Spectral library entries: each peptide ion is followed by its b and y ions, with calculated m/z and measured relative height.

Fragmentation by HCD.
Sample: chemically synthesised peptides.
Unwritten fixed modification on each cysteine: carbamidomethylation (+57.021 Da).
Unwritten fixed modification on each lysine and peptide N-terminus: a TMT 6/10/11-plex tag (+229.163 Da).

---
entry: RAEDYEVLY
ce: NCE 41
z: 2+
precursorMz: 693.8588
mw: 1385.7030
m_z: [182.081, 295.165, 351.193, 386.271, 432.724, 497.246, 546.780, 586.351, 701.378, 864.441, 993.484, 1092.552]
relInt: [16, 5, 100, 8, 19, 73, 7, 8, 63, 20, 75, 7]
ion: ["y_1+", "y_2+", "b_4++", "b_1+", "b_5++", "b_6++", "b_7++", "b_3+", "b_4+", "b_5+", "b_6+", "b_7+"]

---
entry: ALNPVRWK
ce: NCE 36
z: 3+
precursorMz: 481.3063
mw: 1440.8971
m_z: [301.207, 359.732, 376.276, 414.291, 440.782, 457.792, 514.814, 528.334, 533.822, 562.355, 571.356, 625.387, 718.456, 724.456, 914.577, 1028.620]
relInt: [16, 2, 28, 19, 20, 9, 6, 100, 2, 47, 13, 4, 2, 8, 4, 2]
ion: ["b_1+", "y_3++", "y_1+", "b_2+", "b_6++", "y_5++", "y_6++", "b_3+", "b_7++", "y_2+", "y_7++", "b_4+", "y_3+", "b_5+", "y_5+", "y_6+"]

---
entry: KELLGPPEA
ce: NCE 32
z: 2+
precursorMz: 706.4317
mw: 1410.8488
m_z: [316.150, 413.203, 470.225, 471.823, 500.334, 548.860, 583.309, 587.428, 597.387, 661.908, 696.393, 716.471, 829.555, 942.639, 999.660]
relInt: [27, 100, 25, 54, 98, 78, 3, 8, 8, 81, 1, 15, 22, 40, 60]
ion: ["y_3+", "y_4+", "y_5+", "b_4++", "b_5++", "b_6++", "y_6+", "b_1+", "b_7++", "b_8++", "y_7+", "b_2+", "b_3+", "b_4+", "b_5+"]

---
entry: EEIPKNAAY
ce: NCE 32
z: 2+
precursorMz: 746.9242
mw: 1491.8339
m_z: [359.213, 488.255, 528.329, 585.350, 601.339, 620.869, 656.387, 698.392, 795.456, 892.509, 1005.593, 1055.650, 1134.636]
relInt: [15, 54, 13, 32, 55, 52, 65, 4, 6, 100, 21, 3, 17]
ion: ["b_1+", "b_2+", "b_5++", "b_6++", "b_3+", "b_7++", "b_8++", "b_4+", "y_5+", "y_6+", "y_7+", "b_5+", "y_8+"]